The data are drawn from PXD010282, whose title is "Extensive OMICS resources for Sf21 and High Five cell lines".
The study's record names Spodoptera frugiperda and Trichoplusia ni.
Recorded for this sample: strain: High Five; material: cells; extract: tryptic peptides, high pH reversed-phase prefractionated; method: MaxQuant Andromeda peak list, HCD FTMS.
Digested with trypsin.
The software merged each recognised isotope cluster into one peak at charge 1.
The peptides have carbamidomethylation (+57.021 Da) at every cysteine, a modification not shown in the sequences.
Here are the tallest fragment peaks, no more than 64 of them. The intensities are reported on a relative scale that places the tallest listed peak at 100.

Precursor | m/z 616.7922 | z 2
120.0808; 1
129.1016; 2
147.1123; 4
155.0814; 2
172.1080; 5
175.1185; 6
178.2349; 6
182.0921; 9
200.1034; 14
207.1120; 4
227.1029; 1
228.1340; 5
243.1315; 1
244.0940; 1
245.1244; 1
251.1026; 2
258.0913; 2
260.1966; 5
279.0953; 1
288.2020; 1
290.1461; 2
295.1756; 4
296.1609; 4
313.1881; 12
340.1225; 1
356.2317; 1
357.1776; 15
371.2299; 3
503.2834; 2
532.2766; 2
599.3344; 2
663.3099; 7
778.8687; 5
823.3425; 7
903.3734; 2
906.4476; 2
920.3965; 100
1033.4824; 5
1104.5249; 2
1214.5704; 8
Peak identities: 172.1080 is a2, 175.1185 is y1, 182.0921 is b2-18, 200.1034 is b2, 258.0913 is internal-PC, 290.1461 is y2, 295.1756 is b3-18, 296.1609 is b3-17, 313.1881 is b3, 532.2766 is y4, 663.3099 is y5, 823.3425 is y6, 903.3734 is y7-17, 920.3965 is y7, 1033.4824 is y8, 1104.5249 is y9
What it could be:
1) QAIPCMLEDR: firm, 99%
Share of listed intensity explained: 70% | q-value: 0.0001 | Source protein: Probable ATP-dependent RNA helicase DDX52 (LOC113501635, A0A7E5WD11) | Observed mass: 1231.570 Da | Order taken from the database: L7-E8